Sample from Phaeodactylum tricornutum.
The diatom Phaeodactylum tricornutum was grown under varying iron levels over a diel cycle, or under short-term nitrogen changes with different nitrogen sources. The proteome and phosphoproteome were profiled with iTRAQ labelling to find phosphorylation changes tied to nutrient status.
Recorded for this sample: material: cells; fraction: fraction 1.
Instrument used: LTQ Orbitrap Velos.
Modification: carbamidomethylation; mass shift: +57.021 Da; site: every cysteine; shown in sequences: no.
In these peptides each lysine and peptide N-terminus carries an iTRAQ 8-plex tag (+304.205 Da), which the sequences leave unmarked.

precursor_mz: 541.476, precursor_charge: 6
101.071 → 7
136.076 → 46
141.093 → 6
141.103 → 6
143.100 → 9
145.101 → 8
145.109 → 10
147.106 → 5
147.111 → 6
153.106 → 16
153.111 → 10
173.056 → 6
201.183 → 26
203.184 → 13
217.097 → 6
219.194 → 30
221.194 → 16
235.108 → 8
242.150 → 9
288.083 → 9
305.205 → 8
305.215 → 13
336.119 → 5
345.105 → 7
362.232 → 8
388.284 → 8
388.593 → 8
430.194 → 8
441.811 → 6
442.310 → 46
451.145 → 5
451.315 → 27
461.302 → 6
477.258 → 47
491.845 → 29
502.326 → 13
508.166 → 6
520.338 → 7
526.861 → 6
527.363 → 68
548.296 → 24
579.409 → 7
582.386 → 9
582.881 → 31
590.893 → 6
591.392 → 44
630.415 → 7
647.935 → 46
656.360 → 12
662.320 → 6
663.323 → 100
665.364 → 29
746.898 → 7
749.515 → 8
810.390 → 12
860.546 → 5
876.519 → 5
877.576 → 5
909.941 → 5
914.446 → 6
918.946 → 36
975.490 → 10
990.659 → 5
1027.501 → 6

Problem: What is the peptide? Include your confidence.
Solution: GDADFSKYGDDGILQAVKK (prob. 0.99)

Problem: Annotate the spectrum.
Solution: 101.071 [Q immonium]; 136.076 [Y immonium]; 173.056 [internal GD]; 217.097 [internal FS-H2O]; 235.108 [internal FS]; 242.150 [internal LQ]; 288.083 [internal GDD]; 305.215 [intact tag]; 336.119 [internal YGD]; 345.105 [internal GDDG]; 362.232 [b1]; 442.310 [y2 2+]; 451.145 [internal YGDD]; 451.315 [y1]; 477.258 [b2]; 491.845 [y3 2+]; 502.326 [internal SK-H2O]; 520.338 [internal SK]; 527.363 [y4 2+]; 548.296 [b3]; 582.881 [y5-NH3 2+]; 591.392 [y5 2+]; 647.935 [y6 2+]; 656.360 [b7-H2O 2+]; 663.323 [b4]; 665.364 [b7 2+]; 746.898 [b8 2+]; 810.390 [b5]; 876.519 [y11 2+]; 909.941 [b12-H2O 2+]; 918.946 [b12 2+]; 975.490 [b13 2+]